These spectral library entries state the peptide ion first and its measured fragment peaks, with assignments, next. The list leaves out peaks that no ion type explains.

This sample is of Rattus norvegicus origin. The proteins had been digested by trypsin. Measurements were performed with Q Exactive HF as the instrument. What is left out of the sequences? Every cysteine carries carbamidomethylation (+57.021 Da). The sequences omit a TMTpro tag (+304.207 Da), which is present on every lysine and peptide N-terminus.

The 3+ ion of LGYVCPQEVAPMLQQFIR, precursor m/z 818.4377
136.076  3% <Y immonium>
169.097  1% <int(AP)>
175.119  5% <y1>
198.124  4% <int(PQ-CO)>
201.105  3% <int(PM-CO)>
226.118  23% <int(PQ)>
229.100  4% <int(PM)>
258.108  3% <int(QE)>
288.203  1% <y2>
305.214  2% <whole tag>
342.185  2% <int(PML)>
355.161  29% <int(PQE)>
386.149  5% <int(CPQ)>
390.304  2% <a1>
418.298  7% <b1>
435.271  2% <y3>
454.229  4% <int(PQEV)>
470.243  2% <int(PMLQ)>
475.319  8% <b2>
515.192  5% <int(CPQE)>
525.266  2% <int(PQEVA)>
563.329  4% <y4>
598.300  2% <int(PMLQQ)>
610.388  7% <a3>
638.383  35% <b3>
691.388  8% <y5>
709.456  5% <a4>
737.451  53% <b4>
745.370  2% <int(PMLQQF)>
804.472  11% <y6>
869.486  13% <a5>
897.482  74% <b5>
935.512  8% <y7>
1015.539  4% <y8-NH3>
1032.565  100% <y8>
1086.575  2% <y9-NH3>
1103.603  42% <y9>
1122.592  4% <b7>
1202.670  23% <y10>
1251.635  11% <b8>
1313.699  2% <y11-H2O>
1331.714  15% <y11>
1350.703  2% <b9>
1421.745  2% <b10>
1442.747  3% <y12-NH3>
1459.773  3% <y12>
1556.825  10% <y13>
How sure: high

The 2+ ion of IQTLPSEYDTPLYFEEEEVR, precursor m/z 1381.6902
175.119  12% <y1>
274.187  12% <y2>
305.214  15% <whole tag>
390.303  20% <a1>
403.230  6% <y3>
418.298  53% <b1>
518.362  3% <a2>
532.273  9% <y4>
546.357  36% <b2>
592.225  3% <int(PSEYD)>
619.409  7% <a3>
629.394  13% <b3-H2O>
647.405  63% <b3>
661.315  12% <y5>
732.494  21% <a4>
742.478  22% <b4-H2O>
760.488  74% <b4>
790.359  6% <y6>
937.425  12% <y7>
944.572  3% <b6>
1073.616  8% <b7>
1100.489  9% <y8>
1213.571  3% <y9>
1236.681  3% <b8>
1310.626  31% <y10>
1351.708  14% <b9>
1393.661  5% <y11-H2O>
1411.674  71% <y11>
1452.754  8% <b10>
1526.701  10% <y12>
1662.895  2% <b12>
1689.764  14% <y13>
1818.807  4% <y14>
1905.838  4% <y15>
1984.880  5% <y16-H2O>
2002.892  71% <y16>
2115.976  6% <y17>
2217.023  6% <y18>
2345.084  4% <y19>
2762.370  100% <parent>
How sure: high

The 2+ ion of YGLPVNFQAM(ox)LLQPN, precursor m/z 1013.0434
120.081  18% <F immonium>
136.076  6% <Y immonium>
213.087  10% <y2-NH3>
219.080  9% <int(AM(ox))>
230.114  60% <y2>
276.134  7% <int(FQ)>
305.214  8% <whole tag>
311.172  9% <int(PVN)>
332.164  6% <int(AM(ox)L)>
340.162  12% <y3-H2O>
347.139  5% <int(QAM(ox))>
374.211  5% <int(M(ox)LL)>
390.178  5% <int(NFQ)>
440.283  4% <a1>
458.240  6% <int(PVNF)>
468.278  11% <b1>
525.299  15% <b2>
586.299  10% <int(PVNFQ)>
610.388  14% <a3>
638.384  100% <b3>
657.335  5% <int(PVNFQA)>
735.436  11% <b4>
806.509  8% <a5>
834.505  50% <b5>
948.548  59% <b6>
1067.622  7% <a7>
1095.616  60% <b7>
1195.682  4% <a8>
1206.650  5% <b8-NH3>
1223.676  30% <b8>
1277.688  9% <b9-NH3>
1294.712  77% <b9>
1377.757  5% <b10-CH4SO>
1441.747  7% <b10>
How sure: high

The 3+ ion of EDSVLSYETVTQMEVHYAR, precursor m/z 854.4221
110.071  9% <H immonium>
136.076  68% <Y immonium>
173.128  7% <int(LS-CO)>
175.119  9% <y1>
183.113  5% <int(LS-H2O)>
201.123  7% <int(LS)>
223.108  13% <int(SY-CO)>
230.113  6% <int(TQ)>
246.156  7% <y2>
251.103  10% <int(SY)>
265.119  3% <int(YE-CO)>
293.113  9% <int(YE)>
301.129  3% <int(HY)>
376.150  10% <int(YET-H2O)>
380.145  5% <int(SYE)>
394.160  4% <int(YET)>
409.219  12% <y3>
529.252  4% <y4-NH3>
546.278  25% <y4>
618.306  10% <b3-H2O>
636.316  38% <b3>
645.347  22% <y5>
707.390  15% <a4>
717.374  14% <b4-H2O>
735.384  100% <b4>
774.389  27% <y6>
820.474  4% <a5>
848.468  71% <b5>
905.429  45% <y7>
907.506  3% <a6>
917.490  72% <b6-H2O>
935.500  59% <b6>
1015.477  3% <y8-H2O>
1016.463  13% <y8-NH3>
1033.488  34% <y8>
1080.554  19% <b7-H2O>
1117.512  5% <y9-NH3>
1134.536  91% <y9>
1227.607  15% <b8>
1233.604  26% <y10>
1310.644  14% <b9-H2O>
1317.628  3% <y11-NH3>
1328.654  10% <b9>
1334.652  29% <y11>
1409.715  5% <b10-H2O>
1445.677  4% <y12-H2O>
1463.694  14% <y12>
1626.757  5% <y13>
1713.790  6% <y14>
How sure: high

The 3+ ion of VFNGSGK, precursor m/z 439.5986
117.066  5% <int(GS-CO)>
120.081  74% <F immonium>
144.077  2% <int(NG-CO)>
145.061  5% <int(GS)>
172.072  2% <int(NG)>
226.164  8% <y1(2+)>
262.119  7% <int(FN)>
305.215  39% <whole tag>
376.288  24% <a1>
404.283  100% <b1>
451.320  36% <y1>
508.342  68% <y2>
523.356  6% <a2>
551.351  49% <b2>
595.373  10% <y3>
634.384  8% <y4-H2O>
637.398  2% <a3>
652.396  7% <y4>
665.394  12% <b3>
694.420  1% <a4>
704.404  2% <b4-H2O>
722.416  16% <b4>
How sure: high